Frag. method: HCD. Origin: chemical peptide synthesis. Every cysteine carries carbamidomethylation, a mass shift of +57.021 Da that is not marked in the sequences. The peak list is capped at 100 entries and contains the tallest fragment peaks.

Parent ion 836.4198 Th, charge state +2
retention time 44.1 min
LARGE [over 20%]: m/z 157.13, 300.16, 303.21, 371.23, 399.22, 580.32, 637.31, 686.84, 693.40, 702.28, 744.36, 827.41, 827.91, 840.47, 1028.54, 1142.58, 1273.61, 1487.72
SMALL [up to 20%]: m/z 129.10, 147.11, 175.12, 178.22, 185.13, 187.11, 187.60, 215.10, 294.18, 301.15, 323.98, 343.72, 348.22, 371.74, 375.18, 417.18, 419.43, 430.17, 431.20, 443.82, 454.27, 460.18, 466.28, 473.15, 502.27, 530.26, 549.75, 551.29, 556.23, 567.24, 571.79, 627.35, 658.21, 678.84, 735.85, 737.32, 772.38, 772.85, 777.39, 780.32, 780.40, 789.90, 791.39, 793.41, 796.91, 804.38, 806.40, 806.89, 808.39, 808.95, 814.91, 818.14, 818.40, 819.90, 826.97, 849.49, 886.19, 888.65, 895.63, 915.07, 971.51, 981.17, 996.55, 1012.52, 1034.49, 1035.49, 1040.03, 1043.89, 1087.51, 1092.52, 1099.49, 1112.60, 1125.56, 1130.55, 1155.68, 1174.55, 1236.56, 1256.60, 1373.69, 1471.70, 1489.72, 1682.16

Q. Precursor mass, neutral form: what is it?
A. Neutral mass: 1670.825 Da; formula: (m/z − 1.00728) × 2.

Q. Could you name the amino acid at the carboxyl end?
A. Lysine, K.

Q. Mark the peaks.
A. b3 at 300.16, y12++ at 744.36, y9 at 1142.58, precursor-NH3++ at 827.91, y10 at 1273.61, b4 at 399.22, y8 at 1028.54, y11++ at 686.84, y6 at 840.47, a2 at 157.13, precursor-H2O++ at 827.41, a4 at 371.23, y10++ at 637.31, y5 at 693.40, y4 at 580.32, y2 at 303.21, y12 at 1487.72, b2 at 185.13, y1-H2O at 129.10, y7 at 971.51, y3 at 466.28, internal DV-CO at 187.11, b5 at 530.26, y9++ at 571.79, y12-NH3++ at 735.85, internal DV at 215.10, y10-NH3 at 1256.60, y1 at 147.11, b10 at 1092.52, a5 at 502.27

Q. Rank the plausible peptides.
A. AIDVMNGMFLNYRK
Estimated confidence: 99%

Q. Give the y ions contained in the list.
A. y1, y2, y3, y4, y5, y6, y7, y8, y9, y10, y11 and y12.

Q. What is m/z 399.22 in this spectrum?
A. The peak at m/z 399.22 comes from b4, that is, the first 4 residues (AIDV), charge 1+.

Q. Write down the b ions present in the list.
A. b2, b3, b4, b5 and b10.